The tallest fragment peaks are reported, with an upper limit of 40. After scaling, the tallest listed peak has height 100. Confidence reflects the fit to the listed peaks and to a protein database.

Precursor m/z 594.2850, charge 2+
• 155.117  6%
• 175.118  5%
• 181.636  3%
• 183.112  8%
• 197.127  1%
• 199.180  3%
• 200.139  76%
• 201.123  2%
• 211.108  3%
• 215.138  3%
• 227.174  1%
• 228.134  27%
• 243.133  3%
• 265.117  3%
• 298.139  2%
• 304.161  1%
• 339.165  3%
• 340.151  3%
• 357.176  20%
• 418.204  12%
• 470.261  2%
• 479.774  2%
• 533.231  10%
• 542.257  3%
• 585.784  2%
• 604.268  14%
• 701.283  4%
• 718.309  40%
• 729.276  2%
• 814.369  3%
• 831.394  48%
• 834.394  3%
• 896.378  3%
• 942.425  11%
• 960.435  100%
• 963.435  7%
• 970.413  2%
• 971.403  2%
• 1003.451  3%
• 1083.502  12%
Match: NIELNADNER
Confidence in the match: 0.99
Mass error: -2.0 ppm
Share of listed intensity explained: 85%
Cleavages seen: 8 of 9
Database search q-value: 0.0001
Organism: Saccharomyces cerevisiae
Neutral mass: 1186.555 Da
Fragment annotation: 175.118 y1; 200.139 a2; 211.108 b2-NH3; 215.138 int(IE-CO); 228.134 b2; 243.133 int(IE); 304.161 y2; 339.165 b3-H2O; 340.151 b3-NH3; 357.176 b3; 418.204 y3; 470.261 b4; 533.231 y4; 604.268 y5; 701.283 y6-NH3; 718.309 y6; 814.369 y7-NH3; 831.394 y7; 942.425 y8-H2O; 960.435 y8

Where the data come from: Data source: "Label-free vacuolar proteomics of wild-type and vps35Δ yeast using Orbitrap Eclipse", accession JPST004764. The sample originates from Saccharomyces cerevisiae. Sample details: strain: BY4741; material: isolated vacuoles; genotype: vps35 deletion; time: stationary phase. Proteolysis: trypsin. Instrument and fragmentation method: Orbitrap Eclipse, HCD.